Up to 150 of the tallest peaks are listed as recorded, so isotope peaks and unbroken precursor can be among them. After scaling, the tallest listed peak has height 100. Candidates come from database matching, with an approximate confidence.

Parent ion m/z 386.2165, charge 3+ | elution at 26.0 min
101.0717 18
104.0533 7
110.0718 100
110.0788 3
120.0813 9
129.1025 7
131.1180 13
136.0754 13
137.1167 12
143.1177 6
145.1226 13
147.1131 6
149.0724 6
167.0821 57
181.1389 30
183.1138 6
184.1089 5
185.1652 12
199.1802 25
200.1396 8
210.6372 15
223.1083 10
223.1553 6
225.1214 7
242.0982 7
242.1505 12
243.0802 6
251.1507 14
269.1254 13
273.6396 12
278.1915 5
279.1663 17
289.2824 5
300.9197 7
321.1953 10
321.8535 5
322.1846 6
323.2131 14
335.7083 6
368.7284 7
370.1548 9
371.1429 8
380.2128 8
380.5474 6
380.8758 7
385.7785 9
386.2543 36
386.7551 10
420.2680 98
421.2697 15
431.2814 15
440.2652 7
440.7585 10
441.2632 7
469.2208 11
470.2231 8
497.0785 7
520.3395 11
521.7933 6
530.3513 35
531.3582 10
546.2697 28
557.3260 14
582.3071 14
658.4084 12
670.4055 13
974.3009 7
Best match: QMQVLHPAAR(+6) - almost certain, 99%
Formula: C43[13C]6H83N17O13S; Mass error: -0.1 ppm; Cleavages seen: 5 of 9; Precursor neutral mass: 1155.628 Da
Fragment matches: 181.1389 y1, 323.2131 y3, 420.2680 y4, 210.6372 y4++, 557.3260 y5, 279.1663 y5++, 670.4055 y6, 335.7083 y6++, 440.7585 y8-NH3++, 242.0982 b2-H2O, 243.0802 b2-NH3, 370.1548 b3-H2O, 371.1429 b3-NH3, 469.2208 b4-H2O, 582.3071 b5-H2O, 101.0717 a1, 380.2128 precursor-H2O+++, 223.1553 internal-LH-CO, 251.1507 internal-LH, 104.0533 immonium M, 110.0718 immonium H, 380.5474 precursor-H2O+++ isotope, 421.2697 y4 isotope, 441.2632 y8-NH3++ isotope

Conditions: The sample under study is from Homo sapiens. Sample details: strain: SNU-1; material: cells; health: stomach cancer; fraction: fraction 7. The protein sample was treated with trypsin for digestion. Instrument and fragmentation method: Q Exactive, HCD.